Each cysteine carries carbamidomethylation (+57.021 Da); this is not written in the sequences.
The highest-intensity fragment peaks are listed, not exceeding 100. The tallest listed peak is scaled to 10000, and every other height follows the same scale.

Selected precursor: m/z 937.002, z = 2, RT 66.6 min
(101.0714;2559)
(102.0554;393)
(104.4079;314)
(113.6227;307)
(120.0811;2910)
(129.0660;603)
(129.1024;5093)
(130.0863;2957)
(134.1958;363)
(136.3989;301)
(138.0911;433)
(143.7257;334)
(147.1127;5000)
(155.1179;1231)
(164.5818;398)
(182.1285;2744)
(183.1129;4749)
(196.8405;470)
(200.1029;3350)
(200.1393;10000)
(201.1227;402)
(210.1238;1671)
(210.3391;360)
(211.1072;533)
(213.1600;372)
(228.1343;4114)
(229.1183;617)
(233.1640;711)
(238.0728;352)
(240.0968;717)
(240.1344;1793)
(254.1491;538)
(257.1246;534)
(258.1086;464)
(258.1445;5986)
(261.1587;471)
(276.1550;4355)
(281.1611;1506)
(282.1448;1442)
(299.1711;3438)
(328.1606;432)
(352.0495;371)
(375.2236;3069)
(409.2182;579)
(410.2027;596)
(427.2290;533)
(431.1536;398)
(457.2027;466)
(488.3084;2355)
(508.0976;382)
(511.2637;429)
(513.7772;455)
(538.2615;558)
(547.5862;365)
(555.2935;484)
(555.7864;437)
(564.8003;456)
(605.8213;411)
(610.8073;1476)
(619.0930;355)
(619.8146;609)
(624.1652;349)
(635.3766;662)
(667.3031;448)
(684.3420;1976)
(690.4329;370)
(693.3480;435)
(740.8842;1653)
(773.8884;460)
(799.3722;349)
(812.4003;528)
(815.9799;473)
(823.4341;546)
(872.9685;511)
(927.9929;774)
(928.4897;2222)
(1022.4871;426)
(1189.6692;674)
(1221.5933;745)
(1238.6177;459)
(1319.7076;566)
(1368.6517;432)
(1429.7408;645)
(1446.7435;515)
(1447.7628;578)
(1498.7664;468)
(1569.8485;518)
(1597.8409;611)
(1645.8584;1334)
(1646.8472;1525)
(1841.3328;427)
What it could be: {"QVAQQEAQRAQFLVEK": 0.99}
Mods: none; Intensity explained: 76%; Bonds covered: 12 of 15; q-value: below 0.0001; Protein match: Prohibitin-2 (Phb2, O35129); Protein positions: 201-216; Species: Mus musculus; Order not shown by the fragments: A7-A10
Ions assigned:
ion	m/z
y1	147.1127
y2	276.1550
y3	375.2236
y4	488.3084
y5	635.3766
y10	1189.6692
y14	1645.8584
y14++	823.4341
y15++	872.9685
b2	228.1343
b3	299.1711
b4	427.2290
b5	555.2935
b10++	555.7864
b11	1238.6177
b11++	619.8146
b12++	693.3480
b13	1498.7664
b14	1597.8409
y1-H2O	129.1024
y1-NH3	130.0863
y2-H2O	258.1445
y12-NH3	1429.7408
b2-H2O	210.1238
b2-NH3	211.1072
b3-H2O	281.1611
b3-NH3	282.1448
b4-H2O	409.2182
b4-NH3	410.2027
b5-NH3	538.2615
b6-NH3	667.3031
b9-H2O++	511.2637
b11-NH3	1221.5933
b11-H2O++	610.8073
b12-NH3	1368.6517
b13-H2O++	740.8842
a1	101.0714
a2	200.1393
a14	1569.8485
precursor-H2O++	927.9929
precursor-NH3++	928.4897
AQ internal	200.1029
VE-CO internal	201.1227
LV internal	213.1600
VE internal	229.1183
FL-CO internal	233.1640
QE-H2O internal	240.0968
QQ internal	257.1246
QE internal	258.1086
FL internal	261.1587
AQQ internal	328.1606
AQQE internal	457.2027
E immonium	102.0554
F immonium	120.0811

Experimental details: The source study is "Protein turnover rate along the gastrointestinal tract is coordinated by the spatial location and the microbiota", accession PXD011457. Sample from Mus musculus. The study measures protein turnover and expression of intestinal epithelial cell proteins in mice by in vivo stable isotope labelling over time. Five intestinal segments are compared, and germ-free mice are compared with conventionally raised mice. The sample: fraction: SAX fraction pH 11. Enzymatic digestion was performed using trypsin. These are HCD spectra.